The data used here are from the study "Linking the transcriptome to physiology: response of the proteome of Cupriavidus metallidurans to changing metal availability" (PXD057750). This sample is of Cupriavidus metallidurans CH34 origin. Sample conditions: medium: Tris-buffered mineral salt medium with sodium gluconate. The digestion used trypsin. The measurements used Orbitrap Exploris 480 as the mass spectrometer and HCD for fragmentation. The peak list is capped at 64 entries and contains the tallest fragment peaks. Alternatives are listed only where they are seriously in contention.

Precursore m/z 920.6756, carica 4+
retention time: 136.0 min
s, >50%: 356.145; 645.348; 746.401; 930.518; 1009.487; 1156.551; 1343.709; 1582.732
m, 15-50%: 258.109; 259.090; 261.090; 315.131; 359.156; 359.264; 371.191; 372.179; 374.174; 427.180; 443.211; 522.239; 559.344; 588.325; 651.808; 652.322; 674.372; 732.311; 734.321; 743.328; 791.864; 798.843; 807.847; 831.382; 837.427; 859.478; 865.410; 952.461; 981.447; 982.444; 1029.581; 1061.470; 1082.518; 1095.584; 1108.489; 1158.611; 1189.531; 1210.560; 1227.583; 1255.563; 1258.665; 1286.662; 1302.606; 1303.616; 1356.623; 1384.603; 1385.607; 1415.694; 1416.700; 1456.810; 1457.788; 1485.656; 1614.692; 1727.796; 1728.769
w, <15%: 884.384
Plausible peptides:
#1 IEEALDGHDAGFETELQLEPEEAFGDYDAELVK, probability 99%
Molecular formula: C162H239N37O61
Calculated mass: 3678.6737 Da
Bonds covered: 20 of 32
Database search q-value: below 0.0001
Organism: Cupriavidus metallidurans
Order not shown by the fragments: L5-H8, D9-G11, Q17-E19, P20-E21, A29-E30, L31-K33
Labelled peaks:
- int EPE, 356.145
- y3, 359.264
- int ELQ, 371.191
- b3, 372.179
- int PEEA, 427.180
- b4, 443.211
- y5, 559.344
- y6, 674.372
- b14-H2O++, 734.321
- b14++, 743.328
- y14++, 791.864
- b15-H2O++, 798.843
- b15++, 807.847
- y7, 837.427
- b8, 865.410
- y8, 952.461
- y9, 1009.487
- b11, 1108.489
- y10, 1156.551
- y32+++, 1189.531
- y11-NH3, 1210.560
- y11, 1227.583
- b12, 1255.563
- y12, 1356.623
- b13, 1384.603
- b13 isotope, 1385.607
- b14, 1485.656
- y14, 1582.732
- b15, 1614.692
- b16, 1727.796